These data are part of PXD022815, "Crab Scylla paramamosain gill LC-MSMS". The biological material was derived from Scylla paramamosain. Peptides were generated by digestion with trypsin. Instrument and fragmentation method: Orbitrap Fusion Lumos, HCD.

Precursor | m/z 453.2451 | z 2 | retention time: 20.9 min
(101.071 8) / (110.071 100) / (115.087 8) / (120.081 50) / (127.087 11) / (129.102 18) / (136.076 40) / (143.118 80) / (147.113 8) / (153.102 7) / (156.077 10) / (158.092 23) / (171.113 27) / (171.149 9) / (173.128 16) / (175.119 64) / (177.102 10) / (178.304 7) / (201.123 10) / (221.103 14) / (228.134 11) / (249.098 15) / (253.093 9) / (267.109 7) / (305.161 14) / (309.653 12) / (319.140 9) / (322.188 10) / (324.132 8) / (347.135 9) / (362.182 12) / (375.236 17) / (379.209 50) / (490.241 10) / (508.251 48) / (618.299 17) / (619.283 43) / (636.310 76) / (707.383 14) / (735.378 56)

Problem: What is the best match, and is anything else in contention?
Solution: GLVQEGFR (almost certain)

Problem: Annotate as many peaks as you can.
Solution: 101.07 is imm(Q), 120.08 is imm(F), 143.12 is a2, 153.10 is b2-H2O, 158.09 is y1-NH3, 171.11 is b2, 175.12 is y1, 228.13 is internal-VQ, 305.16 is y2-NH3, 309.65 is y5-H2O 2+, 322.19 is y2, 362.18 is y3-NH3, 379.21 is y3, 490.24 is y4-H2O, 508.25 is y4, 618.30 is y5-H2O, 619.28 is y5-NH3, 636.31 is y5, 735.38 is y6